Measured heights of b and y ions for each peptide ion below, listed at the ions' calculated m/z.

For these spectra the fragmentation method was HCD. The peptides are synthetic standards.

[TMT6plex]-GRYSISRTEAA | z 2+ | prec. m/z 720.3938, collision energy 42
#1 161.092 39 [y2+]
#2 287.192 18 [b1+]
#3 403.740 7 [b5++]
#4 443.293 43 [b2+]
#5 447.256 14 [b6++]
#6 525.306 64 [b7++]
#7 547.283 11 [y5+]
#8 577.302 11 [y10++]
#9 634.315 39 [y6+]
#10 640.351 100 [b9++]
#11 675.870 54 [b10++]
#12 693.388 11 [b4+]
#13 747.400 14 [y7+]
#14 834.432 46 [y8+]
#15 893.504 25 [b6+]
#16 997.495 57 [y9+]

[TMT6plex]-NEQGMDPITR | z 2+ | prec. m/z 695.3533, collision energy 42
#1 175.119 28 [y1+]
#2 276.167 5 [y2+]
#3 344.213 11 [b1+]
#4 389.251 1 [y3+]
#5 473.256 12 [b2+]
#6 486.303 100 [y4+]
#7 601.314 8 [b3+]
#8 658.336 11 [b4+]
#9 789.376 6 [b5+]
#10 904.403 29 [b6+]
#11 1001.456 1 [b7+]

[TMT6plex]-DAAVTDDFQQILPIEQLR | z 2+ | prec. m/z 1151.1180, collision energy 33
#1 175.119 28 [y1+]
#2 288.203 7 [y2+]
#3 345.197 64 [b1+]
#4 416.234 37 [b2+]
#5 487.271 93 [b3+]
#6 545.304 14 [y4+]
#7 586.340 78 [b4+]
#8 658.388 4 [y5+]
#9 687.387 20 [b5+]
#10 755.441 100 [y6+]
#11 802.414 56 [b6+]
#12 868.525 37 [y7+]
#13 917.441 56 [b7+]
#14 981.609 13 [y8+]
#15 1064.510 12 [b8+]
#16 1109.668 12 [y9+]
#17 1192.568 13 [b9+]
#18 1237.726 8 [y10+]
#19 1320.627 17 [b10+]
#20 1384.795 26 [y11+]
#21 1433.711 17 [b11+]
#22 1499.822 18 [y12+]
#23 1546.795 18 [b12+]
#24 1614.849 6 [y13+]
#25 1715.896 9 [y14+]
#26 1814.965 3 [y15+]
#27 1886.002 2 [y16+]
#28 1957.039 1 [y17+]

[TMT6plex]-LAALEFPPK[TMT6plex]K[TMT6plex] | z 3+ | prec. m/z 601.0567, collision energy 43
#1 343.254 57 [b1+]
#2 367.270 1 [y2++]
#3 376.276 37 [y1+]
#4 414.291 55 [b2+]
#5 415.797 21 [y3++]
#6 464.323 100 [y4++]
#7 485.328 77 [b3+]
#8 537.857 21 [y5++]
#9 598.413 47 [b4+]
#10 602.379 3 [y6++]
#11 658.921 5 [y7++]
#12 694.439 4 [y8++]
#13 713.447 3 [b9++]
#14 727.455 77 [b5+]
#15 729.958 4 [y9++]
#16 733.534 9 [y2+]
#17 830.586 33 [y3+]
#18 874.524 22 [b6+]
#19 927.639 46 [y4+]
#20 971.576 1 [b7+]
#21 1074.708 6 [y5+]
#22 1203.750 3 [y6+]
#23 1316.834 1 [y7+]

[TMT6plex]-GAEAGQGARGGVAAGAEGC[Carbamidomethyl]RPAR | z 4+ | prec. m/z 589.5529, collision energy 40
#1 175.119 50 [y1+]
#2 287.192 8 [b1+]
#3 343.209 54 [y3+]
#4 358.229 12 [b2+]
#5 358.685 92 [y6++]
#6 487.271 42 [b3+]
#7 514.278 12 [b9++]
#8 522.754 12 [y10++]
#9 558.308 33 [b4+]
#10 571.299 21 [b11++]
#11 607.807 8 [y12++]
#12 615.330 29 [b5+]
#13 620.833 50 [b12++]
#14 623.647 21 [y20+++]
#15 636.317 12 [y13++]
#16 656.352 88 [b13++]
#17 664.828 58 [y14++]
#18 666.661 8 [y21+++]
#19 671.668 8 [b20+++]
#20 690.340 8 [y22+++]
#21 691.871 29 [b14++]
#22 704.018 8 [b21+++]
#23 716.362 8 [y6+]
#24 720.381 100 [b15++]
#25 727.698 25 [b22+++]
#26 743.389 17 [b6+]
#27 755.900 38 [b16++]
#28 800.410 12 [b7+]
#29 806.908 12 [y17++]
#30 820.421 29 [b17++]
#31 848.932 4 [b18++]
#32 871.447 8 [b8+]
#33 999.488 4 [y21++]

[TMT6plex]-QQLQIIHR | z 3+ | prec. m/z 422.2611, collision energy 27
#1 156.593 2 [y2++]
#2 175.119 15 [y1+]
#3 213.135 6 [y3++]
#4 269.677 6 [y4++]
#5 312.178 24 [y2+]
#6 358.229 15 [b1+]
#7 390.248 6 [y6++]
#8 425.262 71 [y3+]
#9 486.287 100 [b2+]
#10 538.346 73 [y4+]
#11 599.371 38 [b3+]
#12 666.405 35 [y5+]
#13 727.430 31 [b4+]
#14 779.489 6 [y6+]
#15 840.514 8 [b5+]

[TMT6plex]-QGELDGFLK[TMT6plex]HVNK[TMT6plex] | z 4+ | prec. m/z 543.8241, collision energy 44
#1 120.081 63 [Imm-F]
#2 358.229 33 [b1+]
#3 363.727 5 [y4++]
#4 376.276 39 [y1+]
#5 415.250 39 [b2+]
#6 490.319 94 [y2+]
#7 542.356 11 [y5++]
#8 544.293 100 [b3+]
#9 589.387 49 [y3+]
#10 598.898 5 [y6++]
#11 657.377 20 [b4+]
#12 700.943 7 [y8++]
#13 723.922 16 [b9++]
#14 726.446 20 [y4+]
#15 758.456 2 [y9++]
#16 772.404 49 [b5+]
#17 792.451 2 [b10++]
#18 829.425 50 [b6+]
#19 976.494 20 [b7+]
#20 1089.578 8 [b8+]

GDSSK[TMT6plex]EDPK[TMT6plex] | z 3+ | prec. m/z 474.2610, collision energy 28
#1 173.056 8 [b2+]
#2 237.168 31 [y2++]
#3 260.088 4 [b3+]
#4 294.681 2 [y3++]
#5 352.692 3 [b5++]
#6 376.276 10 [y1+]
#7 417.214 4 [b6++]
#8 473.328 100 [y2+]
#9 474.727 18 [b7++]
#10 537.832 9 [y5++]
#11 581.348 7 [y6++]
#12 588.355 11 [y3+]
#13 624.864 4 [y7++]
#14 704.378 4 [b5+]
#15 717.398 7 [y4+]
#16 948.447 6 [b7+]